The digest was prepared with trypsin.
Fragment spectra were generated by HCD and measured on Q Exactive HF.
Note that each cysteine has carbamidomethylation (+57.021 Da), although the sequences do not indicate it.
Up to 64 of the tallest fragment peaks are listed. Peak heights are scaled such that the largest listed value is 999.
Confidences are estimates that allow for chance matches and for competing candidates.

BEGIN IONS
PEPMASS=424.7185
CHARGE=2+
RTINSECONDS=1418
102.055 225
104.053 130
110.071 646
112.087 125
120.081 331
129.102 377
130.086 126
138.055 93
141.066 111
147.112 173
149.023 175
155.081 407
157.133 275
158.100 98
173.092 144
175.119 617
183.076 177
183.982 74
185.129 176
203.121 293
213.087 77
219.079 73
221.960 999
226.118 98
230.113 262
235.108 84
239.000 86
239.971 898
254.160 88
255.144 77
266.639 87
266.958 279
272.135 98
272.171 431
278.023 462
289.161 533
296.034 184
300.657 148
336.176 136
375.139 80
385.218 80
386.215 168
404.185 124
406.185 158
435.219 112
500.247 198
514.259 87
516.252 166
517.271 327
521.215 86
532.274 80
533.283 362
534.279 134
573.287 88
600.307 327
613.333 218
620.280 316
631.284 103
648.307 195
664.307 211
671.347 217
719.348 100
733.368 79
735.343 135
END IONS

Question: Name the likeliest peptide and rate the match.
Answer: LAM(ox)LDNR
Match probability: 99%

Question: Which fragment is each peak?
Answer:
y1: 175.119
y2: 289.161
y3: 404.185
y4: 517.271
y5: 664.307
y6: 735.343
b2: 185.129
y2-NH3: 272.135
y4-NH3: 500.247
y5-CH4SO: 600.307
y6-CH4SO: 671.347
a2: 157.133
immonium M: 104.053
immonium R-NH3: 112.087

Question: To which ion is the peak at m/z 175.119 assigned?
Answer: m/z 175.119: y1, the last residue (R), charge 1+.

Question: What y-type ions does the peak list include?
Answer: y1, y2, y3, y4, y5 and y6.

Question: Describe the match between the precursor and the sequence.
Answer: The computed m/z is 424.7184; the error is therefore +0.3 ppm.